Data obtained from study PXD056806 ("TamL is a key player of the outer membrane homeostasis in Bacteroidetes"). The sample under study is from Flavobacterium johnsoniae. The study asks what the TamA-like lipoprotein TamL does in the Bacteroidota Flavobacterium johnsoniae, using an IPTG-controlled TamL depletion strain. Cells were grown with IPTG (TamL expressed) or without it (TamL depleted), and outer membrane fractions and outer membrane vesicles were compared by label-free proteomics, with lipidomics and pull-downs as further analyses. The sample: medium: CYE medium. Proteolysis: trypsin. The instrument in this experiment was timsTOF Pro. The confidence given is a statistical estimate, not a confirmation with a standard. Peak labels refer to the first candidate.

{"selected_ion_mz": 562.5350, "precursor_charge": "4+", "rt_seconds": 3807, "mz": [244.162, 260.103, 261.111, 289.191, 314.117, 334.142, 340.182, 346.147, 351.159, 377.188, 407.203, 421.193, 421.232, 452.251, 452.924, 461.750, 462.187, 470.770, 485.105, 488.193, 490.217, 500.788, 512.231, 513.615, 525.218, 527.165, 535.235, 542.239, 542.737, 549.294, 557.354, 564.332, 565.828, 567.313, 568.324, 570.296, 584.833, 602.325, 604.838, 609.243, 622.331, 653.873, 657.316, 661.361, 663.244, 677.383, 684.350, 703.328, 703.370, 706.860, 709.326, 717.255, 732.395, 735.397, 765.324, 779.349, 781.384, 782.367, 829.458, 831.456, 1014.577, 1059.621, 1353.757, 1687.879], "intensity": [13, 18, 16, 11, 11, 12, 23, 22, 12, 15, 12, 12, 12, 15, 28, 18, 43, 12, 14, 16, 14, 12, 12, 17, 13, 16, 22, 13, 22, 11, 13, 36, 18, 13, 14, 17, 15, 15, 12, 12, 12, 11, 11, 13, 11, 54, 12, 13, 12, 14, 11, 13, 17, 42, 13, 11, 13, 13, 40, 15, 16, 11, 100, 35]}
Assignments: 661.361 [y5+], 732.395 [y6+], 829.458 [y7+], 1014.577 [y9+], 564.332 [y10++], 1353.757 [y12+], 677.383 [y12++], 260.103 [b2+], 462.187 [b4+], 779.349 [b7+], 470.770 [y8-NH3++], 334.142 [internal-FAD]
Call: MQMAVFADPEIGKPAITHYK
Certainty: very likely
Modifications: none
Share of listed intensity explained: 32%
Bonds covered: 9 of 19
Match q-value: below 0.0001
Precursor neutral mass: 2246.111 Da